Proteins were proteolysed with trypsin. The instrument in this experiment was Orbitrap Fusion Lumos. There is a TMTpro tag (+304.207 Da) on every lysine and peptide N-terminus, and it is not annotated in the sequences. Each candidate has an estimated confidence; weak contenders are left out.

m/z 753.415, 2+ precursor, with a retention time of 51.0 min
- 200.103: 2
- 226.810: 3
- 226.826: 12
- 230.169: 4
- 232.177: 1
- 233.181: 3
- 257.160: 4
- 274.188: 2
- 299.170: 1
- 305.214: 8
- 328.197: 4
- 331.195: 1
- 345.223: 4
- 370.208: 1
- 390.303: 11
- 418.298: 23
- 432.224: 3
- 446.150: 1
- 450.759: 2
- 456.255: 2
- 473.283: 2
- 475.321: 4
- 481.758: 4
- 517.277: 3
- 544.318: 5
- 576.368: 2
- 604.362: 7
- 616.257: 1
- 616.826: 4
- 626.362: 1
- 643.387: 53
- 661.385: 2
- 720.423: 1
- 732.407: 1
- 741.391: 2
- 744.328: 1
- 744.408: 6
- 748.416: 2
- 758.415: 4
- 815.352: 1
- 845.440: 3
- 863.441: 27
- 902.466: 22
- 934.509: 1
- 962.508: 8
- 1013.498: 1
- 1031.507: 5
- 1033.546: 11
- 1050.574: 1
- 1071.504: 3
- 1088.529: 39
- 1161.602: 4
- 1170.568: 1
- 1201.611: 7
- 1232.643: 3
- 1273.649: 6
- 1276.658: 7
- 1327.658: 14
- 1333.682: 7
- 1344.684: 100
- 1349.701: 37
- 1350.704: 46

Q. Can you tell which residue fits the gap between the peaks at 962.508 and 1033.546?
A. The match is alanine (A): gap 71.038, residue mass 71.037.

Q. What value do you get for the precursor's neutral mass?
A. The expression (m/z − 1.00728) × 2 evaluates to 1504.815 Da.

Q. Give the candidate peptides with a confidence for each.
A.
1) IGEGSDVAQAVR (confident)

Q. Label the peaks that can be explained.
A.
200.103 internal-AQ
257.160 y2-NH3
274.188 y2
299.170 internal-VAQ
305.214 tag ion
328.197 y3-NH3
345.223 y3
370.208 internal-VAQA
390.303 a1
418.298 b1
456.255 y4-NH3
473.283 y4
475.321 b2
544.318 y5
576.368 a3
604.362 b3
626.362 y6-NH3
643.387 y6
661.385 b4
720.423 a5
741.391 y7-NH3
744.408 parent-H2O²⁺
748.416 b5
758.415 y7
845.440 y8
863.441 b6
902.466 y9
934.509 a7
962.508 b7
1013.498 y10-H2O
1031.507 y10
1033.546 b8
1071.504 y11-NH3
1088.529 y11
1161.602 b9
1232.643 b10

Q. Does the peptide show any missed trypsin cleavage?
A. None were missed.